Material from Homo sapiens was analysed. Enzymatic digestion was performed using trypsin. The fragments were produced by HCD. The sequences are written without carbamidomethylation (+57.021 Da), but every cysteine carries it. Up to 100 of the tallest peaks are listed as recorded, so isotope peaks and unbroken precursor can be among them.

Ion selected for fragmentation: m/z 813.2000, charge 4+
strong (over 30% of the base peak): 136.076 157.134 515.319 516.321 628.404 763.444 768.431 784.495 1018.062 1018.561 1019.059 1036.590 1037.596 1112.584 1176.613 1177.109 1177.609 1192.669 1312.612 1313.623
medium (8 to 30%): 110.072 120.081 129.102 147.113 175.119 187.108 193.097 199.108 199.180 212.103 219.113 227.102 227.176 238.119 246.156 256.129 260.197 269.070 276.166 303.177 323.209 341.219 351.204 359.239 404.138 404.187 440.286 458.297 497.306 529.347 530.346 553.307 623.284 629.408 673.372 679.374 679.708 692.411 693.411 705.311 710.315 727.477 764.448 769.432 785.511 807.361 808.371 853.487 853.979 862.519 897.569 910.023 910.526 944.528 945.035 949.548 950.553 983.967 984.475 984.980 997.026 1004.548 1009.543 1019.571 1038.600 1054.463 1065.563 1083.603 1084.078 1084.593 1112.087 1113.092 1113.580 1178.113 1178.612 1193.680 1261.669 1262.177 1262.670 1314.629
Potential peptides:
- ILLANRNEVFHREIISEMGELGVLGPTIK selected as M+1: 0.90
Mods: none
Monoisotopic mass: 3247.7751 Da
Protein match: Glutaryl-CoA dehydrogenase, mitochondrial (GCDH, Q92947)
Location: 83-111
Order not shown by the fragments: L3-R6, N7-I14, S16-E17, M18-G19, P26-T27
Fragment matches: 110.072 H immonium; 120.081 F immonium; 129.102 y1-H2O; 147.113 y1; 199.180 a2; 227.176 b2; 238.119 int GPT-H2O; 256.129 int GPT; 260.197 y2; 341.219 b6++; 440.286 y4-H2O; 458.297 y4; 497.306 y5-H2O; 515.319 y5; 516.321 y5 13C; 628.404 y6; 629.408 y6 13C; 727.477 y7; 784.495 y8; 853.487 b14++; 897.569 y9; 910.023 b15++; 910.526 b15++ 13C; 944.528 b16-H2O++; 945.035 b16-H2O++ 13C; 1009.543 b17-NH3++; 1018.062 b17++; 1018.561 b17++ 13C; 1019.059 b17++ 13C2; 1083.603 prec+++; 1112.087 b19++; 1112.584 b19++ 13C; 1113.092 b19++ 13C2; 1176.613 b20++; 1177.109 b20++ 13C; 1177.609 b20++ 13C2; 1178.113 b20++ 13C3; 1261.669 b22++; 1262.177 b22++ 13C; 1262.670 b22++ 13C2